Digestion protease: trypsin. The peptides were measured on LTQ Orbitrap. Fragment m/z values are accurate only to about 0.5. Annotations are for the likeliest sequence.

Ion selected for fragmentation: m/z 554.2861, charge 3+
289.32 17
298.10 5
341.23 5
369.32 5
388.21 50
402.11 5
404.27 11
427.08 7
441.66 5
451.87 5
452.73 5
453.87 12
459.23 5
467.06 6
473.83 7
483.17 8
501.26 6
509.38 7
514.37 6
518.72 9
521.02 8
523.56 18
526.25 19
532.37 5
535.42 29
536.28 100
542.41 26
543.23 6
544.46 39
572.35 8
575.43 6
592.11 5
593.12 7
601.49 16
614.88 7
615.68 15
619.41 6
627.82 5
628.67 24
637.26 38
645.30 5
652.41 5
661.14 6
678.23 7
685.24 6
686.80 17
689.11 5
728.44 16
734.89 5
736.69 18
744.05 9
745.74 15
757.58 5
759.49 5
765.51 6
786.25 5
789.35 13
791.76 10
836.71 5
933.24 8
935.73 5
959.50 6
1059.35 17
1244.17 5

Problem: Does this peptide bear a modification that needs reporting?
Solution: No.

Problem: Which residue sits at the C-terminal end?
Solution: Arginine (R).

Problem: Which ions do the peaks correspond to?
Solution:
ion	m/z
y_2	289.32
y_3	388.21
b_5	459.23
y_8^2+	473.83
y_4	501.26
b_7	601.49
b_13-H2O^2+	628.67
b_13^2+	637.26
b_14^2+	686.80
y_13^2+	689.11
y_6	728.44
b_15^2+	744.05
y_14^2+	745.74
b_10	933.24

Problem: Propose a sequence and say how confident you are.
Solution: GLNSSAANSMLNLVNR
Certainty: 99%
Alternatives: none close

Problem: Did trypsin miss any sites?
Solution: Count: 0.

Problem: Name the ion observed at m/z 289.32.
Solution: For m/z 289.32, the assignment is y_2: the last 2 residues (NR), charge 1+.

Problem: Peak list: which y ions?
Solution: y2, y3, y4, y6, y8, y13 and y14.

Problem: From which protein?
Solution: Major ampullate spidroin 3B variant 3 (MaSp3B3, A0A8X6WIM3), residues 2729 to 2744.